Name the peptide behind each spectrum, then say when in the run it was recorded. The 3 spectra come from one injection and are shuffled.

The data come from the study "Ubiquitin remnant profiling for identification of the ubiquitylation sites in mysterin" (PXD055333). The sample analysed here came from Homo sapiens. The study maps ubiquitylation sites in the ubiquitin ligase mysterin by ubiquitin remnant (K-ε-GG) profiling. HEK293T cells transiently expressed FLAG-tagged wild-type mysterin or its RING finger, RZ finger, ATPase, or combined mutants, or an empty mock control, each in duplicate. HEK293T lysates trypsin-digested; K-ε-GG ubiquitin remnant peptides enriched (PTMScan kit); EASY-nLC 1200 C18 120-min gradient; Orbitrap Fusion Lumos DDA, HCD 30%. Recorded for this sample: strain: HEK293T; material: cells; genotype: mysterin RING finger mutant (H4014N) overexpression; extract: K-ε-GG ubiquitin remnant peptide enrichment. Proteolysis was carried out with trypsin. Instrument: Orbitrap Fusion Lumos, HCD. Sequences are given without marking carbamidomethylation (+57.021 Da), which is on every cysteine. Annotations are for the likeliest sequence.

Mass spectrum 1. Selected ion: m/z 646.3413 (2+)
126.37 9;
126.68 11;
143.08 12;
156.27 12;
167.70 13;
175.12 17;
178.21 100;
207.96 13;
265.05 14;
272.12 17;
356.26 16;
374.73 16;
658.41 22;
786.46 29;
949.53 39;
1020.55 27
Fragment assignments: y1 +R 175.12; y4 +K(+114.04)QL 658.41; y5 +Q 786.46; y6 +Y 949.53; y7 +A 1020.55; b2 +AA 143.08; b3 +E 272.12
Peptide call: AAEAYQK(+114.04)QLR (prob. 0.99)
Recorded at 37.9 min

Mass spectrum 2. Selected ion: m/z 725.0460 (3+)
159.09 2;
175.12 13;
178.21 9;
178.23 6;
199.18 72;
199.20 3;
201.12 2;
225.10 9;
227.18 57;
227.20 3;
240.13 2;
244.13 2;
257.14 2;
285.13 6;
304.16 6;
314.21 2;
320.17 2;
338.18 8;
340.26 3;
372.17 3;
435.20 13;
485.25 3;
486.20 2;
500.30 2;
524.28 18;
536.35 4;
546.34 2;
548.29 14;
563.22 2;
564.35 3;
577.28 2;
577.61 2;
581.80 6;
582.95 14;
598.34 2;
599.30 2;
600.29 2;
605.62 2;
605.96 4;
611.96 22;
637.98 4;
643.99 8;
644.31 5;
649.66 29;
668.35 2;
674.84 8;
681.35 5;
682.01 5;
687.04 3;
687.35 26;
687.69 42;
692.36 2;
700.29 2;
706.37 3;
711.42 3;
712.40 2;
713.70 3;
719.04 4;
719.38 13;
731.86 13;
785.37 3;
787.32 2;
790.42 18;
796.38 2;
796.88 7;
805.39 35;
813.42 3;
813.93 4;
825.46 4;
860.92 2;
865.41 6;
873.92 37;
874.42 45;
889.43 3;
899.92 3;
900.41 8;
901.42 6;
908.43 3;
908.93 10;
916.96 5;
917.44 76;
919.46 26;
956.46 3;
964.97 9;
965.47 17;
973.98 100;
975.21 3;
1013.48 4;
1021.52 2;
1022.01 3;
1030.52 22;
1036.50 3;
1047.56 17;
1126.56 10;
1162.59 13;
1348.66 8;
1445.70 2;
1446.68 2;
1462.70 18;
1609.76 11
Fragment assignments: y1 +R 175.12; y2 +E 304.16; y3 +M 435.20; y4 +L 548.29; y5 +K(+114.04) 790.42; y6 +E 919.46; y7 +K 1047.56; y7++ 524.28; y8 +D 1162.59; y8++ 581.80; y9 +W 1348.66; y9++ 674.84; y10 +N 1462.70; y10++ 731.86; y11 +F 1609.76; y11++ 805.39; y12++ +H 873.92; y13++ +S 917.44; y13+++ 611.96; y14++ +L 973.98; y14+++ 649.66; y15++ +L 1030.52; y15+++ 687.35; b2 +IL 227.18; b3 +L 340.26; b5 +SH 564.35; b6 +F 711.42; b7 +N 825.46; b9 +WD 1126.56; b11++ +KE 692.36; b12++ +K(+114.04) 813.42; y11-H2O++ 796.38; y11-NH3++ 796.88; y12-NH3++ 865.41; y13-H2O++ 908.43; y13-NH3++ 908.93; y14-H2O++ 964.97; y14-NH3++ 965.47; y15-H2O++ 1021.52; y15-NH3++ 1022.01; b5-H2O 546.34; a2 199.18; a5 536.35; precursor-H2O+++ 719.04; precursor-NH3+++ 719.38; internal LS 201.12; internal SH 225.10; internal DK 244.13; internal HF-CO 257.14; internal HF 285.13; internal LLS 314.21; internal LSH-H2O 320.17; internal LSH 338.18; internal SHF 372.17; internal LSHF 485.25; internal SHFN 486.20; internal FNWD 563.22; imm W 159.09; y15+++ iso1 687.69; b12++ iso1 813.93; y12++ iso1 874.42
Peptide call: ILLSHFNWDKEK(+114.04)LMER (prob. 0.99)
Recorded at 67.0 min

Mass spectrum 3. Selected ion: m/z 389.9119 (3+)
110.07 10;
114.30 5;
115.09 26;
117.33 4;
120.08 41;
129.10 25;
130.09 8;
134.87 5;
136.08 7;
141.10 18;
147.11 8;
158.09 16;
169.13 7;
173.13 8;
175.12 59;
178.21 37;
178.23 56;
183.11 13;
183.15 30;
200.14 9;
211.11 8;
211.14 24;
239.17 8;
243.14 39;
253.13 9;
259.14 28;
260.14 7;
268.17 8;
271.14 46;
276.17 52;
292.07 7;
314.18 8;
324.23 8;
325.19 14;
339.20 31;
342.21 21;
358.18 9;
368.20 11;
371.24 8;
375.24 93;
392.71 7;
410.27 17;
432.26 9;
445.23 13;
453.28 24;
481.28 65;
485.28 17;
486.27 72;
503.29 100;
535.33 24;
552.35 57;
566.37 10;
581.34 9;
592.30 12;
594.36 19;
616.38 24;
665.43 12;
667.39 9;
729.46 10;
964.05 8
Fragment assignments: y1 +R 175.12; y2 +T 276.17; y3 +V 375.24; y4 +Q 503.29; y5 +L 616.38; y6 +L 729.46; b2 +VK(+114.04) 342.21; b4 +PL 552.35; b5 +L 665.43; y1-NH3 158.09; y2-NH3 259.14; y4-H2O 485.28; y4-NH3 486.27; y4-H2O++ 243.14; b2-NH3 325.19; b4-NH3 535.33; b4-NH3++ 268.17; internal PL-CO 183.15; internal PL 211.14; internal PLL 324.23; internal K(+114.04)PL 453.28
Peptide call: VK(+114.04)PLLQVTR (prob. 0.99)
Recorded at 48.7 min